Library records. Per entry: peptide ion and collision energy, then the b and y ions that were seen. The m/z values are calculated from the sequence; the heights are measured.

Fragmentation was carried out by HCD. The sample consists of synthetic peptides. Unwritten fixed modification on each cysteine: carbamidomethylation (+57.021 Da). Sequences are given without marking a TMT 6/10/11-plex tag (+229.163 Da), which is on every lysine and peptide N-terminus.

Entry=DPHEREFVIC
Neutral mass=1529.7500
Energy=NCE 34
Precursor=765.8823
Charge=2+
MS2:
* 179.048 (25) [y1]
* 292.133 (10) [y2]
* 345.197 (100) [b1]
* 432.730 (5) [b5²⁺]
* 442.250 (2) [b2]
* 497.251 (10) [b6²⁺]
* 570.785 (26) [b7²⁺]
* 579.309 (6) [b3]
* 620.320 (29) [b8²⁺]
* 676.862 (16) [b9²⁺]
* 708.351 (5) [b4]
* 823.413 (7) [y6]
* 952.456 (3) [y7]
* 1089.515 (1) [y8]
* 1140.564 (2) [b7]
* 1186.567 (50) [y9]
* 1239.632 (3) [b8]
* 1352.716 (1) [b9]
//

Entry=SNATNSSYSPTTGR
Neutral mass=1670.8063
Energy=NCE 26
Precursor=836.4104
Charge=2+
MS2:
* 175.119 (25) [y1]
* 317.202 (53) [b1]
* 333.188 (12) [y3]
* 431.245 (38) [b2]
* 502.282 (38) [b3]
* 531.289 (53) [y5]
* 603.330 (38) [b4]
* 618.321 (34) [y6]
* 717.373 (44) [b5]
* 781.384 (16) [y7]
* 804.405 (41) [b6]
* 868.416 (28) [y8]
* 891.437 (25) [b7]
* 955.448 (19) [y9]
* 1054.500 (56) [b8]
* 1069.491 (34) [y10]
* 1141.532 (100) [b9]
* 1170.539 (34) [y11]
* 1241.576 (44) [y12]
* 1355.619 (34) [y13]
* 1497.702 (28) [b13]
//

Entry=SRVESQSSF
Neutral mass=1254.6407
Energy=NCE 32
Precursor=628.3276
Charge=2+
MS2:
* 166.086 (46) [y1]
* 253.118 (46) [y2]
* 317.202 (3) [b1]
* 340.150 (6) [y3]
* 351.211 (38) [b4²⁺]
* 394.727 (13) [b5²⁺]
* 458.756 (40) [b6²⁺]
* 468.209 (1) [y4]
* 473.303 (8) [b2]
* 502.272 (61) [b7²⁺]
* 545.788 (100) [b8²⁺]
* 572.372 (4) [b3]
* 701.414 (14) [b4]
* 788.446 (9) [b5]
* 916.505 (21) [b6]
* 939.453 (3) [y8]
* 1003.537 (15) [b7]
* 1090.569 (7) [b8]
//

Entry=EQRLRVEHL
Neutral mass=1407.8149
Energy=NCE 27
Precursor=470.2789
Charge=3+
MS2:
* 132.102 (8) [y1]
* 269.161 (16) [y2]
* 322.190 (9) [b3²⁺]
* 359.213 (60) [b1]
* 398.203 (1) [y3]
* 456.782 (4) [b5²⁺]
* 461.783 (2) [y7²⁺]
* 506.317 (2) [b6²⁺]
* 525.812 (100) [y8²⁺]
* 570.838 (31) [b7²⁺]
* 639.367 (16) [b8²⁺]
* 766.457 (5) [y6]
//

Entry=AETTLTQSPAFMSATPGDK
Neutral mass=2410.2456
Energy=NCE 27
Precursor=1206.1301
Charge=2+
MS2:
* 301.207 (6) [b1]
* 376.276 (60) [y1]
* 430.250 (12) [b2]
* 491.303 (3) [y2]
* 531.298 (8) [b3]
* 548.324 (2) [y3]
* 632.345 (14) [b4]
* 645.377 (100) [y4]
* 675.850 (1) [y11²⁺]
* 745.429 (26) [b5]
* 746.425 (27) [y5]
* 817.462 (8) [y6]
* 846.477 (21) [b6]
* 904.494 (17) [y7]
* 974.536 (27) [b7]
* 1035.534 (12) [y8]
* 1061.568 (43) [b8]
* 1182.603 (7) [y9]
* 1229.657 (5) [b10]
* 1253.640 (2) [y10]
* 1350.693 (27) [y11]
* 1376.726 (7) [b11]
* 1437.724 (13) [y12]
* 1507.766 (5) [b12]
* 1565.783 (4) [y13]
* 1665.836 (4) [b14]
* 1666.831 (7) [y14]
* 1766.883 (7) [b15]
* 1779.915 (1) [y15]
//

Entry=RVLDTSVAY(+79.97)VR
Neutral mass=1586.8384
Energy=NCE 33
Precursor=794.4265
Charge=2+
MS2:
* 175.119 (37) [y1]
* 274.187 (7) [y2]
* 386.271 (24) [b1]
* 485.340 (8) [b2]
* 500.803 (6) [b7²⁺]
* 517.217 (6) [y3]
* 536.322 (10) [b8²⁺]
* 588.254 (10) [y4]
* 598.424 (11) [b3]
* 657.836 (13) [b9²⁺]
* 687.323 (5) [y5]
* 707.371 (10) [b10²⁺]
* 713.451 (100) [b4]
* 774.355 (9) [y6]
* 814.498 (3) [b5]
* 875.402 (82) [y7]
* 901.530 (2) [b6]
* 990.429 (7) [y8]
* 1000.599 (5) [b7]
* 1071.636 (4) [b8]
* 1103.513 (7) [y9]
* 1202.582 (13) [y10]
* 1314.666 (4) [b9]
* 1413.734 (8) [b10]
//

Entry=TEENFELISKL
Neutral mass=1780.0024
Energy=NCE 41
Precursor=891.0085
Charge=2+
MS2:
* 331.218 (29) [b1]
* 460.260 (35) [b2]
* 489.360 (22) [y2]
* 576.392 (51) [y3]
* 589.303 (37) [b3]
* 689.476 (32) [y4]
* 703.346 (56) [b4]
* 802.560 (14) [y5]
* 850.414 (32) [b5]
* 931.603 (9) [y6]
* 979.457 (100) [b6]
* 1078.671 (10) [y7]
* 1092.541 (53) [b7]
* 1205.625 (19) [b8]
//

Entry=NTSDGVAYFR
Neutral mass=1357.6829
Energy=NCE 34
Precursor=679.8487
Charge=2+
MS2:
* 175.119 (100) [y1]
* 322.187 (5) [y2]
* 344.213 (16) [b1]
* 445.261 (11) [b2]
* 485.251 (9) [y3]
* 647.320 (84) [b4]
* 704.341 (19) [b5]
* 712.378 (91) [y6]
* 803.410 (22) [b6]
* 874.447 (56) [b7]
* 914.437 (11) [y8]
* 1015.484 (15) [y9]
* 1037.510 (19) [b8]
* 1184.578 (11) [b9]
//

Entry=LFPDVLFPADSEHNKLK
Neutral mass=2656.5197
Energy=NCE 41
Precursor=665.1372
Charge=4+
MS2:
* 343.254 (28) [b1]
* 366.578 (3) [y5³⁺]
* 376.276 (23) [y1]
* 423.812 (3) [y3²⁺]
* 438.603 (1) [y7³⁺]
* 476.945 (2) [y8³⁺]
* 480.834 (10) [y4²⁺]
* 489.360 (11) [y2]
* 490.323 (35) [b2]
* 500.624 (4) [y9³⁺]
* 532.975 (9) [y10³⁺]
* 549.363 (20) [y5²⁺]
* 613.885 (5) [y6²⁺]
* 657.401 (27) [y7²⁺]
* 702.402 (100) [b4]
* 714.914 (12) [y8²⁺]
* 750.433 (15) [y9²⁺]
* 798.959 (52) [y10²⁺]
* 801.471 (58) [b5]
* 846.618 (4) [y3]
* 872.493 (7) [y11²⁺]
* 914.555 (24) [b6]
* 960.661 (4) [y4]
* 1061.623 (4) [b7]
* 1097.719 (4) [y5]
* 1158.676 (2) [b8]
//

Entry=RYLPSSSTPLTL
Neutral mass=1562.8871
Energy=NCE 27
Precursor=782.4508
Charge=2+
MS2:
* 132.102 (2) [y1]
* 233.150 (35) [y2]
* 346.234 (2) [y3]
* 386.271 (3) [b1]
* 443.286 (55) [y4]
* 467.271 (1) [b6²⁺]
* 510.787 (3) [b7²⁺]
* 544.334 (5) [y5]
* 549.335 (3) [b2]
* 561.311 (34) [b8²⁺]
* 609.838 (11) [b9²⁺]
* 662.419 (20) [b3]
* 666.380 (92) [b10²⁺]
* 716.904 (100) [b11²⁺]
* 759.471 (1) [b4]
* 846.503 (2) [b5]
* 902.483 (9) [y9]
* 933.536 (3) [b6]
* 1020.568 (3) [b7]
* 1121.615 (36) [b8]
* 1331.752 (10) [b10]
//

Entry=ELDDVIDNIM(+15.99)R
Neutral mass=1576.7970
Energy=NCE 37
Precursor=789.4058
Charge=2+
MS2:
* 175.119 (42) [y1]
* 359.213 (50) [b1]
* 472.297 (16) [b2]
* 549.281 (11) [y4]
* 587.324 (47) [b3]
* 702.351 (100) [b4]
* 801.419 (58) [b5]
* 914.503 (18) [b6]
* 1029.530 (58) [b7]
* 1143.573 (24) [b8]
* 1256.657 (5) [b9]
//

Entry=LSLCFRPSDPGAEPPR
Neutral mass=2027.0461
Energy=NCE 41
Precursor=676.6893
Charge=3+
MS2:
* 175.119 (39) [y1]
* 272.172 (7) [y2]
* 343.254 (16) [b1]
* 362.193 (1) [y7²⁺]
* 369.224 (72) [y3]
* 430.286 (17) [b2]
* 498.267 (2) [y4]
* 503.789 (10) [b6²⁺]
* 543.370 (16) [b3]
* 569.304 (3) [y5]
* 595.831 (2) [b8²⁺]
* 626.326 (4) [y6]
* 653.345 (65) [b9²⁺]
* 663.333 (2) [y12²⁺]
* 703.401 (19) [b4]
* 723.378 (100) [y7]
* 730.382 (10) [b11²⁺]
* 765.900 (8) [b12²⁺]
* 830.422 (6) [b13²⁺]
* 838.405 (1) [y8]
* 850.469 (6) [b5]
* 925.437 (1) [y9]
* 1022.490 (7) [y10]
* 1103.623 (1) [b7]
* 1305.682 (2) [b9]
//

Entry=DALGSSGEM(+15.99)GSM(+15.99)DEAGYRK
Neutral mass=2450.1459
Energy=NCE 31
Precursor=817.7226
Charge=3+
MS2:
* 266.692 (1) [y2²⁺]
* 345.197 (22) [b1]
* 348.224 (2) [y3²⁺]
* 376.276 (9) [y1]
* 376.734 (3) [y4²⁺]
* 412.253 (35) [y5²⁺]
* 416.234 (16) [b2]
* 476.774 (92) [y6²⁺]
* 529.318 (22) [b3]
* 534.288 (6) [y7²⁺]
* 586.340 (8) [b4]
* 607.805 (2) [y8²⁺]
* 651.321 (2) [y9²⁺]
* 673.372 (9) [b5]
* 679.832 (6) [y10²⁺]
* 753.350 (12) [y11²⁺]
* 760.404 (9) [b6]
* 817.425 (100) [b7]
* 846.382 (3) [y13²⁺]
* 889.898 (4) [y14²⁺]
* 933.414 (3) [y15²⁺]
* 946.468 (19) [b8]
* 952.541 (3) [y6]
* 961.925 (13) [y16²⁺]
* 1018.467 (6) [y17²⁺]
* 1038.446 (2) [b18²⁺]
* 1053.985 (8) [y18²⁺]
* 1067.568 (2) [y7]
* 1093.503 (5) [b9]
* 1150.525 (2) [b10]
* 1237.557 (2) [b11]
* 1499.619 (9) [b13]
* 1628.662 (2) [b14]
//

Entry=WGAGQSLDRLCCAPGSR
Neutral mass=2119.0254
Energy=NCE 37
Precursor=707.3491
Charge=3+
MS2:
* 175.119 (61) [y1]
* 262.151 (3) [y2]
* 319.172 (6) [y3]
* 416.225 (49) [y4]
* 473.271 (15) [b2]
* 487.262 (19) [y5]
* 538.758 (100) [y9²⁺]
* 544.308 (27) [b3]
* 596.271 (2) [y10²⁺]
* 600.820 (19) [b9²⁺]
* 601.330 (23) [b4]
* 647.293 (28) [y6]
* 657.362 (9) [b10²⁺]
* 696.330 (5) [y12²⁺]
* 729.388 (26) [b5]
* 737.377 (15) [b11²⁺]
* 788.870 (7) [y14²⁺]
* 807.324 (30) [y7]
* 816.420 (20) [b6]
* 817.392 (35) [b12²⁺]
* 824.388 (9) [y15²⁺]
* 852.899 (88) [y16²⁺]
* 920.408 (25) [y8]
* 929.504 (9) [b7]
* 929.948 (10) [b15²⁺]
* 973.464 (23) [b16²⁺]
* 1044.531 (22) [b8]
* 1076.509 (5) [y9]
//